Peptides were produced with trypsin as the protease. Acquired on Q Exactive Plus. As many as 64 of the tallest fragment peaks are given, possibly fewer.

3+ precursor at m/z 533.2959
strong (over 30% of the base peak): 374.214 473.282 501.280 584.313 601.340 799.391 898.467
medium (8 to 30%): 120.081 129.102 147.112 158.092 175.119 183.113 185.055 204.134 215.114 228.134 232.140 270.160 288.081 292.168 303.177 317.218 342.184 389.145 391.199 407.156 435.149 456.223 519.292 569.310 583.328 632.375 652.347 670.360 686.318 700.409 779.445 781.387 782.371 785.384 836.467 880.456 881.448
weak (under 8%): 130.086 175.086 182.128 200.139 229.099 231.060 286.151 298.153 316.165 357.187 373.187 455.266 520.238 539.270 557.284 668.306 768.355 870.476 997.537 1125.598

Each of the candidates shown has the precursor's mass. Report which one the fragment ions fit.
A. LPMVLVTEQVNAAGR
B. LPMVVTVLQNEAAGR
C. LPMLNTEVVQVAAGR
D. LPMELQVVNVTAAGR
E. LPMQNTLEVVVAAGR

Candidate C. Matched b and y ions stand at 5 for A, 6 for B, 14 for C, 6 for D and 7 for E.

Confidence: 95%
Peak identities: 158.09 -> y1-NH3, 175.12 -> y1, 200.14 -> int LN-CO, 215.11 -> y2-NH3, 228.13 -> int LN, 229.10 -> int PM, 232.14 -> y2, 286.15 -> y3-NH3, 303.18 -> y3, 342.18 -> b3, 357.19 -> y4-NH3, 374.21 -> y4, 455.27 -> b4, 456.22 -> int PMLN, 473.28 -> y5, 569.31 -> b5, 584.31 -> y6-NH3, 601.34 -> y6, 652.35 -> b6-H2O, 670.36 -> b6, 686.32 -> int PMLNTE, 700.41 -> y7, 781.39 -> b7-H2O, 782.37 -> b7-NH3, 870.48 -> a8, 880.46 -> b8-H2O, 881.45 -> b8-NH3, 898.47 -> b8, 997.54 -> b9, 1125.60 -> b10